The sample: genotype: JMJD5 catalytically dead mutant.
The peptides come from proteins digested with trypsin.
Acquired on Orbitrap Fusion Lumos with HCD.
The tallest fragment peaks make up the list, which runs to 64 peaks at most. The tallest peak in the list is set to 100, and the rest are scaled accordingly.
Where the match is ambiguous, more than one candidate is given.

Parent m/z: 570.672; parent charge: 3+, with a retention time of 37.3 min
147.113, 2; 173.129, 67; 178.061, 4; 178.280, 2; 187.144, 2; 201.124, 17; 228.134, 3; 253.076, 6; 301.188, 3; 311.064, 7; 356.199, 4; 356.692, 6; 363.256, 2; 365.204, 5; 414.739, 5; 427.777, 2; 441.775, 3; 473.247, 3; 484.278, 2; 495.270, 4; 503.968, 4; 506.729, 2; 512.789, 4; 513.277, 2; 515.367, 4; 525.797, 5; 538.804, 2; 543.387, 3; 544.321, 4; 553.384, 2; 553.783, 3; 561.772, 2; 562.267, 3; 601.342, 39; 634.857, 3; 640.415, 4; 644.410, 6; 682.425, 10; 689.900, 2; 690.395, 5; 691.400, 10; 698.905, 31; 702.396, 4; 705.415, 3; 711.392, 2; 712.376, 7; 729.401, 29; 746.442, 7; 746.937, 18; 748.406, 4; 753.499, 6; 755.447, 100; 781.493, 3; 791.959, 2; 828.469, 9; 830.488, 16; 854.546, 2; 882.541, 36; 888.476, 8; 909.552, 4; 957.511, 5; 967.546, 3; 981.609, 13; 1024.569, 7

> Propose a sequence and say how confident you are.
SIIGRLLEVQGSRPGK
Certainty: almost certain, 99%

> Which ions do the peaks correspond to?
y14^2+	755.447
a2	173.129
y6	601.342
b8	882.541
y13^2+	698.905
y7	729.401
y14-NH3^2+	746.937
b2	201.124
b9	981.609
y8	828.469
y7-NH3	712.376
y14-H2O^2+	746.442
b7	753.499
y7-NH3^2+	356.692
y13-NH3^2+	690.395
y7^2+	365.204
y9	957.511
y8^2+	414.739
b6	640.415
y14^3+	503.968
y7-H2O^2+	356.199
y5	544.321
b13^2+	705.415
b8^2+	441.775
y3	301.188
int. VQ	228.134
a8	854.546
y1	147.113
y13-H2O^2+	689.900
y7-H2O	711.392